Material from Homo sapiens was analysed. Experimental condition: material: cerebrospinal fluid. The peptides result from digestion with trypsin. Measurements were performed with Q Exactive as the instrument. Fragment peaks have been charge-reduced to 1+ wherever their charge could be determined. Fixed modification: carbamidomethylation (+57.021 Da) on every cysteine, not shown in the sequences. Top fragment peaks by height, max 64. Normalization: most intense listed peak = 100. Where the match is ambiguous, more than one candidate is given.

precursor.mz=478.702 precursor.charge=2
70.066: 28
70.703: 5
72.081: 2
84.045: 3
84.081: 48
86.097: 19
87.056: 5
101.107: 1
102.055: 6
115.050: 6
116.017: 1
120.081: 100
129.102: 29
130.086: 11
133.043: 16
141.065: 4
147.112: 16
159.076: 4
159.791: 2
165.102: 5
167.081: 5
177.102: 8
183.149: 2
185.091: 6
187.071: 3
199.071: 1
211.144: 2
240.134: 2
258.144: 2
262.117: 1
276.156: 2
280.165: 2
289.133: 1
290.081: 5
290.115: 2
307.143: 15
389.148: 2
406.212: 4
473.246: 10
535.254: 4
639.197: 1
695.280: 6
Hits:
  GGFCEVCK | 0.99
PTMs: only the fixed ones
Calculated monoisotopic mass: 955.3892 Da
Share of listed intensity explained: 71%
Backbone bonds with an ion: 6 of 7
Precursor neutral mass: 955.389 Da
Order taken from the database: none
What each peak is: 72.081 (imm. V); 84.045 (imm. E-H2O); 84.081 (imm. K-NH3); 87.056 (a(2)); 101.107 (imm. K); 102.055 (imm. E); 115.050 (b(2)); 120.081 (imm. F); 129.102 (y(1)-H2O); 130.086 (y(1)-NH3); 133.043 (imm. C(cam)); 147.112 (y(1)); 262.117 (b(3)); 289.133 (y(2)-H2O); 290.081 (CE internal); 290.115 (y(2)-NH3); 307.143 (y(2)); 389.148 (CEV internal); 406.212 (y(3)); 535.254 (y(4)); 695.280 (y(5))